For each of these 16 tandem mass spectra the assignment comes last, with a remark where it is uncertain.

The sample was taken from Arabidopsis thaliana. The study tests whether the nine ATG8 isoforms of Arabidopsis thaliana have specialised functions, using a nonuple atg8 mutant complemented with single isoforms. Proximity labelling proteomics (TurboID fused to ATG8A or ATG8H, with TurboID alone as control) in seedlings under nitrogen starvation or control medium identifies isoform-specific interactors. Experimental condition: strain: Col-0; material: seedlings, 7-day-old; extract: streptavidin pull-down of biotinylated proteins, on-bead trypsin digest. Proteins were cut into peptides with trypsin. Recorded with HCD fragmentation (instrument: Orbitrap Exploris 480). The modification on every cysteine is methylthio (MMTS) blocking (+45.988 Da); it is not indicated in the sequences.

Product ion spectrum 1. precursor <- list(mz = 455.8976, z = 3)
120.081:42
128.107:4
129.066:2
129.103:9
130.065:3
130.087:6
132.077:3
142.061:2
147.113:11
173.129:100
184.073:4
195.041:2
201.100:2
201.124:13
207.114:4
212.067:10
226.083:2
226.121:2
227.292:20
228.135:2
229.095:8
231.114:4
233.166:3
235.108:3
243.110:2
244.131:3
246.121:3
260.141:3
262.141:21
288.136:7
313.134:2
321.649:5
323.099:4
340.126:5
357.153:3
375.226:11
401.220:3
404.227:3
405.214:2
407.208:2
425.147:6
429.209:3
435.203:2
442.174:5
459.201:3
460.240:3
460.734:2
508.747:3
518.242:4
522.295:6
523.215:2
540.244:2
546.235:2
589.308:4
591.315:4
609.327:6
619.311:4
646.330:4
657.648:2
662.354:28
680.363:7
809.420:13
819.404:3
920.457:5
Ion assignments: no assignments
Potential peptides: none found
Neutral mass: 1364.671 Da

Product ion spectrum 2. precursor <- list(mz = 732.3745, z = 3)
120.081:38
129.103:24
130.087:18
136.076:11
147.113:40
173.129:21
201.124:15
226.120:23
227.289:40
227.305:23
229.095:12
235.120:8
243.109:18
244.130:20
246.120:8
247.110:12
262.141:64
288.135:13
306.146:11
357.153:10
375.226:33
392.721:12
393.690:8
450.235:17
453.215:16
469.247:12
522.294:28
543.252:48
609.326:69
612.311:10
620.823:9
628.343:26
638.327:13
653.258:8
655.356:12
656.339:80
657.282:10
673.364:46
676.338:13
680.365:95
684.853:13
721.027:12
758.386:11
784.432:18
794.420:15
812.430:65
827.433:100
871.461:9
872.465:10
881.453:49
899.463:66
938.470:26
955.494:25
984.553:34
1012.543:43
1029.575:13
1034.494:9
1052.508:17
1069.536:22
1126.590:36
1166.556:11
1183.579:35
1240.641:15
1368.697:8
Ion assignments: 147.113 (y1 +K); 262.141 (y2 +D); 375.226 (y3 +I); 522.294 (y4 +F); 609.326 (y5 +S); 680.365 (y6 +A); 827.433 (y7 +F); 955.494 (y8 +Q); 1069.536 (y9 +N); 1183.579 (y10 +N); 543.252 (b4); 656.339 (b5 +I); 812.430 (b6 +K(fo)); 899.463 (b7 +S); 450.235 (b7++); 1012.543 (b8 +L); 1126.590 (b9 +N); 1240.641 (b10 +N); 620.823 (b10++); 1368.697 (b11 +Q); 684.853 (b11++); 758.386 (b12++ +F); 129.103 (y1-H2O); 130.087 (y1-NH3); 244.130 (y2-H2O); 938.470 (y8-NH3); 469.247 (y8-H2O++); 1052.508 (y9-NH3); 1166.556 (y10-NH3); 638.327 (b5-H2O); 794.420 (b6-H2O); 881.453 (b7-H2O); 612.311 (b10-NH3++); 676.338 (b11-NH3++); 628.343 (a5); 784.432 (a6); 984.553 (a8); 173.129 (int SL-CO); 201.124 (int SL); 229.095 (int NN); 243.109 (int NQ); 288.135 (int FAS-H2O); 306.146 (int FAS); 357.153 (int NNQ); 453.215 (int FASF); 120.081 (imm(F))
Potential peptides:
#1 EREQIK(fo)SLNNQFASFIDK: probable
Matched intensity: 84%
Species: Homo sapiens
Neutral mass: 2194.102 Da

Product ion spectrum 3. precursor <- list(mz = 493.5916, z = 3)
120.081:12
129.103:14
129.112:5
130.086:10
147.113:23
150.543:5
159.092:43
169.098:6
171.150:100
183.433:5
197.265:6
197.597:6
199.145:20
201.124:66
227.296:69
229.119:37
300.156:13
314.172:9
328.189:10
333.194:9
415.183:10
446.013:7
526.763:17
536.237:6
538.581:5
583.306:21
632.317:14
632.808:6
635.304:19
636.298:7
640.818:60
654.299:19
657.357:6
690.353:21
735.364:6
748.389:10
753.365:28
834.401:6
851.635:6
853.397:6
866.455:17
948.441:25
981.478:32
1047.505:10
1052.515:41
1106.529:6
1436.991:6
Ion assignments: 147.113 (y1 +K); 333.194 (y2 +W); 632.317 (y5 +ANN); 981.478 (y8 +D(na)IV); 1052.515 (y9 +A); 526.763 (y9++); 583.306 (y10++ +L); 640.818 (y11++ +D); 690.353 (y12++ +V); 199.145 (b2 +VV); 314.172 (b3 +D); 635.304 (b6 +LAD(na)); 748.389 (b7 +I); 129.103 (y1-H2O); 130.086 (y1-NH3); 171.150 (a2); 201.124 (int DL-CO); 229.119 (int DL); 300.156 (int DLA); 328.189 (int VDL); 159.092 (imm(W))
Potential peptides:
#1 VVDLADIVANNWK with a sodium ion in place of a proton (+21.982 Da) (unlocalised): probable
Neutral mass: 1477.753 Da

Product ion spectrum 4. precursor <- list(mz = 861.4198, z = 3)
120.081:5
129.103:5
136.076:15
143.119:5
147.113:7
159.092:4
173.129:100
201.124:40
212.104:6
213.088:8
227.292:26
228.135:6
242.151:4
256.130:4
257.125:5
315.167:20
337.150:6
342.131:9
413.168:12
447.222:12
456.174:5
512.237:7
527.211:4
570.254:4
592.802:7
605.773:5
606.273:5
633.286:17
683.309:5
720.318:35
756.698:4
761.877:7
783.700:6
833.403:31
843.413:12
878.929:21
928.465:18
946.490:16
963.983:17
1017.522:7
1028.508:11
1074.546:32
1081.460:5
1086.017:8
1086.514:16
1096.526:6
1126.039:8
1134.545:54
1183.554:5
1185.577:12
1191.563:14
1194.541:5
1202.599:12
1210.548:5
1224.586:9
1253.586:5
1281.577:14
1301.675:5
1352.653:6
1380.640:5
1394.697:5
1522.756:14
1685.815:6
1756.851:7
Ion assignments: no assignments
Potential peptides: unidentified
Neutral mass: 2581.238 Da

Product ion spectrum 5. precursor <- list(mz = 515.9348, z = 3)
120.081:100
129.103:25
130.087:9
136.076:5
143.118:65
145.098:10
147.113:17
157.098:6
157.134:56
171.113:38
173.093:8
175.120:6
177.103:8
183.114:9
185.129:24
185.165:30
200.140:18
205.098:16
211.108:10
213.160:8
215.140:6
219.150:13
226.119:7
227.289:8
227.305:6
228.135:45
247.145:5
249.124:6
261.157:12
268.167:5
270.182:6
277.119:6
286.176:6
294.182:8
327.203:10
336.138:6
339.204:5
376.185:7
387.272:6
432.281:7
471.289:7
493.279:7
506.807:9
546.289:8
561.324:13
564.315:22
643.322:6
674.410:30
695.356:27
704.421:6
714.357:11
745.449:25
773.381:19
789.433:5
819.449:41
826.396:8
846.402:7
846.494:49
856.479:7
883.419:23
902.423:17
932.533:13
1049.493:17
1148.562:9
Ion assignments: 147.113 (y1 +K); 261.157 (y2 +N); 376.185 (y3 +D); 546.289 (y5 +GI); 773.381 (y8 +GT(-h2o)S); 902.423 (y9 +E); 1049.493 (y10 +F); 1148.562 (y11 +V); 171.113 (b2 +AV); 270.182 (b3 +V); 129.103 (y1-H2O); 130.087 (y1-NH3); 143.118 (a2); 327.203 (int VVQ); 120.081 (imm(F))
Potential peptides:
#1 AVVQVFEGT(-h2o)SGIDNK: uncertain
#2 AVVQVFEGTS(-h2o)GIDNK: outside chance
The fragments leave the site open.
Neutral mass: 1544.783 Da

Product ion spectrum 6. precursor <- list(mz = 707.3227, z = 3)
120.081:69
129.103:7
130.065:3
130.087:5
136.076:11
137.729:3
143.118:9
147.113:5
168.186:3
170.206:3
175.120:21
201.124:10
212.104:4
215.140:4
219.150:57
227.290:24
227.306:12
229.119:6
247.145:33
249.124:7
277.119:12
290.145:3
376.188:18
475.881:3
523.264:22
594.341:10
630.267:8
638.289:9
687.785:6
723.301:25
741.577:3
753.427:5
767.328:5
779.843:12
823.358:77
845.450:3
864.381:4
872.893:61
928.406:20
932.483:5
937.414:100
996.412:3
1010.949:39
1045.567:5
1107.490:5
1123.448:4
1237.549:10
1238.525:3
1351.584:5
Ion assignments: 175.120 (y1 +R); 523.264 (y4 +NAY); 638.289 (y5 +D); 767.328 (y6 +E); 996.412 (y8 +ND); 1237.549 (y10 +LQ); 687.785 (y11++ +D(na)); 723.301 (y12++ +A); 779.843 (y13++ +L); 823.358 (y14++ +S); 872.893 (y15++ +V); 937.414 (y16++ +E); 1010.949 (y17++ +F); 247.145 (b2 +VF); 376.188 (b3 +E); 864.381 (y15-NH3++); 928.406 (y16-H2O++); 219.150 (a2); 201.124 (int SL); 229.119 (int EV); 249.124 (int FE-CO); 277.119 (int FE); 120.081 (imm(F)); 136.076 (imm(Y))
Potential peptides:
#1 VFEVSLADLQNDEDNAYR, carrying a sodium ion in place of a proton (+21.982 Da) at an undetermined site: probable
Species: Arabidopsis thaliana
Neutral mass: 2118.946 Da

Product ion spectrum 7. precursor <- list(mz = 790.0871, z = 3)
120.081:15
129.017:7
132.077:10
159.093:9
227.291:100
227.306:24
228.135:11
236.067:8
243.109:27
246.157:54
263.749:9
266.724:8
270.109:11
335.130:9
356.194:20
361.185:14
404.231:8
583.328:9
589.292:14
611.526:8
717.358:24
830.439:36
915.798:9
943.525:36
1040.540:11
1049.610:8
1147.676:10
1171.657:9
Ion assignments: 246.157 (y2 +AR); 361.185 (y3 +N(deam)); 589.292 (y5 +ID); 717.358 (y6 +Q); 830.439 (y7 +L); 943.525 (y8 +L); 243.109 (b2 +NQ); 356.194 (b3 +I); 583.328 (b5 +LN); 228.135 (int LN)
Potential peptides:
#1 NQILNLTTDNANILLQIDN(deam)AR: probable
Matched intensity: 47%
Species: Homo sapiens
Neutral mass: 2367.239 Da

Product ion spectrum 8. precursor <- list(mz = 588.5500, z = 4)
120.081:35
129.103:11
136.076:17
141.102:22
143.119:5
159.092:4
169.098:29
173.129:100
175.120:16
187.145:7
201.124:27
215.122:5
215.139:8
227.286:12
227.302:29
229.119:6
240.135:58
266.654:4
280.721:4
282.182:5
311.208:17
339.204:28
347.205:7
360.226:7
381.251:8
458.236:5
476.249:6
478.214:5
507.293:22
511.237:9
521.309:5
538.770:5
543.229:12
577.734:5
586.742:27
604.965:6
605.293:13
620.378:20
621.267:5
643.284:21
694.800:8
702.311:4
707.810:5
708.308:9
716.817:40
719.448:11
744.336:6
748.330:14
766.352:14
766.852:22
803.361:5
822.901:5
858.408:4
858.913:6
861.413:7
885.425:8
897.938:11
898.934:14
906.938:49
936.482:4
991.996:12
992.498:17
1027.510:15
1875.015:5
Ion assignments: 175.120 (y1 +R); 347.205 (y3 +AT); 476.249 (y4 +E); 605.293 (y5 +E); 543.229 (y10++); 586.742 (y11++ +S); 643.284 (y12++ +L); 716.817 (y13++ +F); 766.352 (y14++ +V); 822.901 (y15++ +I); 858.408 (y16++ +A); 906.938 (y17++ +P); 991.996 (y19++ +AV); 1027.510 (y20++ +A); 201.124 (b2 +TV); 458.236 (y4-H2O); 577.734 (y11-H2O++); 707.810 (y13-H2O++); 708.308 (y13-NH3++); 897.938 (y17-H2O++); 521.309 (b6-H2O); 173.129 (a2); 141.102 (int PA-CO); 169.098 (int PA); 240.135 (int PAA); 282.182 (int PAI); 339.204 (int VPAA); 360.226 (int IVF); 381.251 (int VPAI); 507.293 (int PAAVPA); 120.081 (imm(F)); 766.852 (y14++ isotope); 858.913 (y16++ isotope); 992.498 (y19++ isotope)
Potential peptides:
#1 TVPAAVPAIVFLSGGQSEEEATR and a sodium ion in place of a proton (+21.982 Da), position not fixed by the fragments: probable
Neutral mass: 2350.171 Da

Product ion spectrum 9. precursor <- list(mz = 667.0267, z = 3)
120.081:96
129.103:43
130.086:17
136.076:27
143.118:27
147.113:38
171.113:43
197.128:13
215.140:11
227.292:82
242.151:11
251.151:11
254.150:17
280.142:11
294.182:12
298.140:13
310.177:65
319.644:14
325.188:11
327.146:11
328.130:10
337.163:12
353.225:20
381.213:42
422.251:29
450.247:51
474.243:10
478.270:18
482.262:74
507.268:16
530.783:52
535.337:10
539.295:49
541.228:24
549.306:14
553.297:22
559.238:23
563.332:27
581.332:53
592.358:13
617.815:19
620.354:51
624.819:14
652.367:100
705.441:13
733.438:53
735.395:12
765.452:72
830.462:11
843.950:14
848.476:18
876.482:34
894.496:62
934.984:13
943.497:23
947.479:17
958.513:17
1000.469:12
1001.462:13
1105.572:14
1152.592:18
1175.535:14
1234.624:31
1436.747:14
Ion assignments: 147.113 (y1 +K); 310.177 (y2 +Y); 381.213 (y3 +A); 482.262 (y4 +T); 581.332 (y5 +V); 652.367 (y6 +A); 765.452 (y7 +L); 894.496 (y8 +E); 1436.747 (y13); 843.950 (y15++ +HL); 943.497 (y18++ +GAA); 171.113 (b2 +LG); 242.151 (b3 +A); 450.247 (b5 +AH); 563.332 (b6 +L); 620.354 (b7 +G); 733.438 (b8 +L); 830.462 (b9 +N(-nh3)); 958.513 (b10 +Q); 1105.572 (b11 +F); 553.297 (b11++); 1234.624 (b12 +E); 617.815 (b12++); 129.103 (y1-H2O); 130.086 (y1-NH3); 876.482 (y8-H2O); 1152.592 (y10-NH3); 624.819 (y11-H2O++); 934.984 (y18-NH3++); 143.118 (a2); 422.251 (a5); 535.337 (a6); 592.358 (a7); 705.441 (a8); 251.151 (int HL); 280.142 (int AAH); 337.163 (int GAAH); 120.081 (imm(F)); 136.076 (imm(Y))
Potential peptides:
#1 LGAAHLGLN(-nh3)QFELAVTAYK: uncertain
#2 LGAAHLGLNQ(-nh3)FELAVTAYK: outside chance
The fragments leave the site open.
Neutral mass: 1998.058 Da

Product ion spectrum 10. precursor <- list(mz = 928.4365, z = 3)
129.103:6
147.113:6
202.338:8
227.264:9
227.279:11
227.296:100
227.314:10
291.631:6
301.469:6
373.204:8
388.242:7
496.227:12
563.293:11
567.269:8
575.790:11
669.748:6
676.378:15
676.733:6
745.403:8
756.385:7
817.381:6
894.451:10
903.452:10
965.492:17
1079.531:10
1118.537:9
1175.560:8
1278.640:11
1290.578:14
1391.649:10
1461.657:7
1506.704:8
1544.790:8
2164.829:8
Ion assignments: 147.113 (y1 +K); 496.227 (y4 +CTV); 756.385 (y6 +FI); 903.452 (y7 +F); 1118.537 (y9 +SQ); 1175.560 (y10 +G); 1290.578 (y11 +N(deam)); 1391.649 (y12 +T); 817.381 (y15++ +GAN); 563.293 (b6); 676.378 (b7 +L); 894.451 (b9 +SM); 965.492 (b10 +A); 1079.531 (b11 +N); 575.790 (b12++ +A); 1278.640 (b14 +GA); 129.103 (y1-H2O); 745.403 (b8-H2O); 373.204 (b8-H2O++); 567.269 (b12-NH3++)
Potential peptides:
#1 HTGPGILSMANAGANTN(deam)GSQFFICTVK: secure
Matched intensity: 50%
Neutral mass: 2782.288 Da

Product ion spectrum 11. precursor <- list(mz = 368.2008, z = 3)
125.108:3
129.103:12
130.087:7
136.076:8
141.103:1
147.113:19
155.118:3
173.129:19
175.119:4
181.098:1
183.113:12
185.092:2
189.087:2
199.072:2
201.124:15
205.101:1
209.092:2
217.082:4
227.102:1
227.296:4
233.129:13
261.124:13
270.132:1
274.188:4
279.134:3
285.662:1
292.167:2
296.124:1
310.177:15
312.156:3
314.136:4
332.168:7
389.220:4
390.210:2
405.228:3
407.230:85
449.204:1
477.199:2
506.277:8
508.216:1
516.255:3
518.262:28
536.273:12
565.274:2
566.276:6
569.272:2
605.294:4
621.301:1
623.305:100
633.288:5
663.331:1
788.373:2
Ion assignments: 147.113 (y1 +K); 310.177 (y2 +Y); 407.230 (y7++); 189.087 (b2 +ST); 129.103 (y1-H2O); 130.087 (y1-NH3); 292.167 (y2-H2O); 136.076 (imm(Y))
Potential peptides:
#1 STTT(-h2o)GHLIYK: outside chance
Neutral mass: 1101.581 Da

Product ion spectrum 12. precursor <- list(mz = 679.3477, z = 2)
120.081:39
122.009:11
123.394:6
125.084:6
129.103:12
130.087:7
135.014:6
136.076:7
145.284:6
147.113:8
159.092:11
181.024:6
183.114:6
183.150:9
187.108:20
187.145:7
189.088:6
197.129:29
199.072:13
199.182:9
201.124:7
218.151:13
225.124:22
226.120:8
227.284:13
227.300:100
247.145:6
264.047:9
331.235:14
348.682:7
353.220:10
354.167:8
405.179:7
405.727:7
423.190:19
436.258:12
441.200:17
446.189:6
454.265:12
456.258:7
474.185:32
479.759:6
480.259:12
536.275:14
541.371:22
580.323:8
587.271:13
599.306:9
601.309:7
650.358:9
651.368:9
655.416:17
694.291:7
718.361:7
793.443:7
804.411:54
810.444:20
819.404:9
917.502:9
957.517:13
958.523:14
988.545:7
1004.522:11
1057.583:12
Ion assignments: 147.113 (y1 +K); 218.151 (y2 +A); 331.235 (y3 +I); 541.371 (y5 +PI); 655.416 (y6 +N); 804.411 (y7 +C); 917.502 (y8 +I); 1004.522 (y9 +S); 225.124 (b2 +(pyro)-EL); 354.167 (b3 +E); 441.200 (b4 +S); 129.103 (y1-H2O); 130.087 (y1-NH3); 201.124 (y2-NH3); 423.190 (b4-H2O); 536.275 (b5-H2O); 197.129 (a2); 474.185 (int ICNP)
Potential peptides:
#1 (pyro)-ELESICNPIIAK: favoured
Neutral mass: 1356.681 Da

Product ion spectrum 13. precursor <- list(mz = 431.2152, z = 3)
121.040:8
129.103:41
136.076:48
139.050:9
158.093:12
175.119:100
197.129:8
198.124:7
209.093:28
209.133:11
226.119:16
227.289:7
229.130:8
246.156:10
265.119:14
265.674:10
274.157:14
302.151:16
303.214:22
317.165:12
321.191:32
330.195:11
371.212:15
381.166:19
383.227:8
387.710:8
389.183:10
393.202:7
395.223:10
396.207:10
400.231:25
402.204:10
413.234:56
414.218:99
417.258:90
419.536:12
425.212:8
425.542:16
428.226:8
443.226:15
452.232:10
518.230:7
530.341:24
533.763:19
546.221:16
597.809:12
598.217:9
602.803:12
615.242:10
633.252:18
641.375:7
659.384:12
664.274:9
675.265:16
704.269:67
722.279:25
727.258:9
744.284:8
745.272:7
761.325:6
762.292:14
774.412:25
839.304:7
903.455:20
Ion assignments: 175.119 (y1 +R); 303.214 (y2 +K); 417.258 (y3 +N); 209.133 (y3++); 530.341 (y4 +I); 265.674 (y4++); 659.384 (y5 +E); 330.195 (y5++); 774.412 (y6 +D); 387.710 (y6++); 903.455 (y7 +E); 452.232 (y7++); 533.763 (y8++ +Y); 597.809 (y9++ +K); 226.119 (b2 +N(-nh3)K); 389.183 (b3 +Y); 518.230 (b4 +E); 633.252 (b5 +D); 762.292 (b6 +E); 158.093 (y1-NH3); 400.231 (y3-NH3); 641.375 (y5-H2O); 321.191 (y5-H2O++); 443.226 (y7-H2O++); 209.093 (b2-NH3); 615.242 (b5-H2O); 744.284 (b6-H2O); 745.272 (b6-NH3); 198.124 (a2); 425.212 (p-H2O+++); 425.542 (p-NH3+++); 136.076 (imm(Y))
Potential peptides:
#1 N(-nh3)KYEDEINKR: probable
Matched intensity: 53%
Neutral mass: 1290.624 Da

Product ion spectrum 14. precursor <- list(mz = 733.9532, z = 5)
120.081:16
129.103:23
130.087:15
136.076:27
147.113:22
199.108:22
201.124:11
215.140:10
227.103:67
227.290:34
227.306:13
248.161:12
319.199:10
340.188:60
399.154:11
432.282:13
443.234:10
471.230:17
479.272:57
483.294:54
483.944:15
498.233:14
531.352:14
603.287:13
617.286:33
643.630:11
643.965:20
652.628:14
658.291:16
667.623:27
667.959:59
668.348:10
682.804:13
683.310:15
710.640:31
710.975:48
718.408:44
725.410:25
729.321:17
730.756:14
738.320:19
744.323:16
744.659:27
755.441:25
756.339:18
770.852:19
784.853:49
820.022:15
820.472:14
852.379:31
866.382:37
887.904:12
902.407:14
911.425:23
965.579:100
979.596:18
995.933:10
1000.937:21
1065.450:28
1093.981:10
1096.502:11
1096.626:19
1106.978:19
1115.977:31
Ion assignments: 147.113 (y1 +K); 248.161 (y2 +T); 319.199 (y3 +A); 432.282 (y4 +L); 531.352 (y5 +V); 755.441 (y7 +SH); 965.579 (y9 +PL); 483.294 (y9++); 1096.626 (y10 +M); 718.408 (y13++ +PEL); 479.272 (y13+++); 498.233 (b4); 668.348 (b6 +IG); 911.425 (b9 +AGD); 1096.502 (b11 +QG); 617.286 (b12++ +H); 682.804 (b13++ +M); 756.339 (b14++ +F); 784.853 (b15++ +G); 866.382 (b16++ +Y); 1000.937 (b19++ +AT(-h2o)D); 667.623 (b19+++); 1065.450 (b20++ +E); 710.640 (b20+++); 1115.977 (b21++ +T); 744.323 (b21+++); 129.103 (y1-H2O); 130.087 (y1-NH3); 1106.978 (b21-H2O++); 199.108 (int TP); 201.124 (int LS); 227.103 (int PE); 340.188 (int PEL); 399.154 (int AT(-h2o)DE); 471.230 (int PELM); 120.081 (imm(F)); 136.076 (imm(Y)); 667.959 (b19+++ isotope); 683.310 (b13++ isotope); 710.975 (b20+++ isotope); 744.659 (b21+++ isotope)
Potential peptides:
#1 RPEDIGAGDQGHMFGYAT(-h2o)DETPELMPLSHVLATK: uncertain
#2 RPEDIGAGDQGHMFGYATD(-h2o)ETPELMPLSHVLATK: outside chance
The fragments leave the site open.
Neutral mass: 3664.730 Da

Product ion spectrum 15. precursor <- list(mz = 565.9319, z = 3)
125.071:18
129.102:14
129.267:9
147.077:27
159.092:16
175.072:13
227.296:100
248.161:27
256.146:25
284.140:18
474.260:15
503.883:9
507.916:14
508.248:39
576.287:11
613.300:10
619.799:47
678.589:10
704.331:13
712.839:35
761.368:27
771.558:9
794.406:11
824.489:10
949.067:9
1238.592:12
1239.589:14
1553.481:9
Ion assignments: 248.161 (y2 +TK); 474.260 (y4 +PE); 576.287 (y10++); 1238.592 (y11 +S); 619.799 (y11++); 712.839 (y12++ +W); 761.368 (y13++ +P); 507.916 (y13+++); 175.072 (b2 +SS); 129.102 (y1-H2O); 704.331 (y12-NH3++); 147.077 (a2); 256.146 (int PW-CO); 284.140 (int PW); 159.092 (imm(W)); 1239.589 (y11 isotope)
Potential peptides:
#1 SSPWSELDGLQPETK with a sodium ion in place of a proton (+21.982 Da); the site is not settled: uncertain
Neutral mass: 1694.774 Da

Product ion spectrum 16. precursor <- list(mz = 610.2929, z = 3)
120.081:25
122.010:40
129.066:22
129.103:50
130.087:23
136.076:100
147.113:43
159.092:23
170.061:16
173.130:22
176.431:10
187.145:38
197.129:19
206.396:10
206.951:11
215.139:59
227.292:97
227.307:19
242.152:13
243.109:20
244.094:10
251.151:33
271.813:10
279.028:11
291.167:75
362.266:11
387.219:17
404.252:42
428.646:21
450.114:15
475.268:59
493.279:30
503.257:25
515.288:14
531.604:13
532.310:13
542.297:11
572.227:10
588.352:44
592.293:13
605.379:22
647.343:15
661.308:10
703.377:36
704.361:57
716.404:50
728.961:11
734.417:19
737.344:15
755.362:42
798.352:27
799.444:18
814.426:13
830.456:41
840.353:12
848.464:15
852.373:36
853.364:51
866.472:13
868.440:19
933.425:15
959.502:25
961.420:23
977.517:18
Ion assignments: 147.113 (y1 +K); 291.167 (y3 +GS); 404.252 (y4 +I); 532.310 (y5 +Q); 703.377 (y7 +GN); 852.373 (y8 +C); 493.279 (b4); 734.417 (b6 +IQ); 848.464 (b8 +GG); 977.517 (b9 +Q(deam)); 129.103 (y1-H2O); 130.087 (y1-NH3); 515.288 (y5-NH3); 475.268 (b4-H2O); 588.352 (b5-H2O); 830.456 (b8-H2O); 959.502 (b9-H2O); 215.139 (a2); 243.109 (int QGG); 244.094 (int GGQ(deam)); 450.114 (int Q(deam)CGN)
Potential peptides:
#1 EILHIQGGQ(deam)CGNQIGSK: favoured
#2 EILHIQGGQCGN(deam)QIGSK: outside chance
The fragments leave the site open.
Neutral mass: 1827.857 Da